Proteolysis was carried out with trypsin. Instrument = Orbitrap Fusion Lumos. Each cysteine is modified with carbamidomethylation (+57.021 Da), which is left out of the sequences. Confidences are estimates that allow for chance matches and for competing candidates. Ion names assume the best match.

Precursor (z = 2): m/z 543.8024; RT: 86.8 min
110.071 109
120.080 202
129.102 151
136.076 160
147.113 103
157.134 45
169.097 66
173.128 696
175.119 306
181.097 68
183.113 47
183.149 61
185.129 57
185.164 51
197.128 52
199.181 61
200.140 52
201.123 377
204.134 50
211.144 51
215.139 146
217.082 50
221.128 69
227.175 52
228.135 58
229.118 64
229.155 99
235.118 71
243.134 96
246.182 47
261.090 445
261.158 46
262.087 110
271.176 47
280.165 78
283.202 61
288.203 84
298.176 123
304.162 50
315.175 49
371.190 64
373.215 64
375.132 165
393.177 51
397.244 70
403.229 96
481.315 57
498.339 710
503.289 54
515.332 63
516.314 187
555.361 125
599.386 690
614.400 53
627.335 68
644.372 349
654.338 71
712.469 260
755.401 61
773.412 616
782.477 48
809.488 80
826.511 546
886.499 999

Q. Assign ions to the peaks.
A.
| m/z | ion |
|---|---|
| 175.119 | y1 |
| 261.090 | b2 |
| 271.176 | y2-17 |
| 288.203 | y2 |
| 375.132 | b3 |
| 481.315 | y4-17 |
| 498.339 | y4 |
| 599.386 | y5 |
| 712.469 | y6 |
| 809.488 | y7-17 |
| 826.511 | y7 |

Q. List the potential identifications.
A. [+42.0106]-AM[+15.9949]NLTPILR
Assignment confidence: 0.99

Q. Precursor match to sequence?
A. Expected m/z 543.8024; deviation -0.1 ppm.